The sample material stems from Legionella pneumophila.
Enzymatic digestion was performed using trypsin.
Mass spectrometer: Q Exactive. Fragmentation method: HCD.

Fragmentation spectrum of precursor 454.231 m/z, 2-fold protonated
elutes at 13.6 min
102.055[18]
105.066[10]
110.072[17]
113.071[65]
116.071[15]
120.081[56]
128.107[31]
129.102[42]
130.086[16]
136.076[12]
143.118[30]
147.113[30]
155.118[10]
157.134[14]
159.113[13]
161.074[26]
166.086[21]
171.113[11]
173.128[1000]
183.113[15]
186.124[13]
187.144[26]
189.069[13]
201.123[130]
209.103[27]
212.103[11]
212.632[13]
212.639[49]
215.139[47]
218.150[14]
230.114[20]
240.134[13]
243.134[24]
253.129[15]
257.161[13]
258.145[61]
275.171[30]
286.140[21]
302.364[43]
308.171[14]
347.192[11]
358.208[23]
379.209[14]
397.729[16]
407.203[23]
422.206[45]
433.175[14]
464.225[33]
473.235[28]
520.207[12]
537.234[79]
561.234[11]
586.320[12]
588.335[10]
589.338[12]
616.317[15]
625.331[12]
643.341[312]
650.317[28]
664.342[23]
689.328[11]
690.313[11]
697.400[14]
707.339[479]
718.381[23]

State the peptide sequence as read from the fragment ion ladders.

Precursor m/z 454.231, charge 2+, neutral mass 906.447 Da.

From the C-terminus, the y series, with water plus one proton (19.018) as its origin:
y1 147.113: +128.095 = K
y2 275.171: +128.058 = Q
y3 422.206: +147.035 = M(+15.99)
y4 537.234: +115.028 = D
y5 650.317: +113.083 = L/I
y6 707.339: +57.022 = G
Gap from the last y ion to MH+: 200.12 = a gap consistent with L/I + S, or T + V

From a start of one proton (1.007), the b ions read from the N-terminal end:
b2 201.123: +200.116 = a gap consistent with L/I + S, or T + V
b3 258.145: +57.022 = G

These singly charged ions give only part of the sequence: {200.116}GLDM[Oxidation]QK. L is written for L/I.

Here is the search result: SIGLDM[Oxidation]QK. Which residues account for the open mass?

200.116 Da is SI, whose residues add up to 200.116.
The peptide's calculated mass is 906.448 Da.

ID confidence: almost certain
Peak annotations: {"y1-H2O": 129.10, "y1-NH3": 130.09, "internal IG-CO": 143.12, "y1": 147.11, "internal IG": 171.11, "a2": 173.13, "b2-H2O": 183.11, "b2": 201.12, "b3-H2O": 240.13, "y2-H2O": 257.16, "b3": 258.15, "y2": 275.17, "internal GLD": 286.14, "y3-CH4SO": 358.21, "y3": 422.21, "internal GLDM[Oxidation]": 433.18, "y4-CH4SO": 473.24, "y4-NH3": 520.21, "y4": 537.23, "y5-CH4SO": 586.32, "y6-CH4SO": 643.34, "y5": 650.32, "y6-H2O": 689.33, "y6-NH3": 690.31, "y6": 707.34}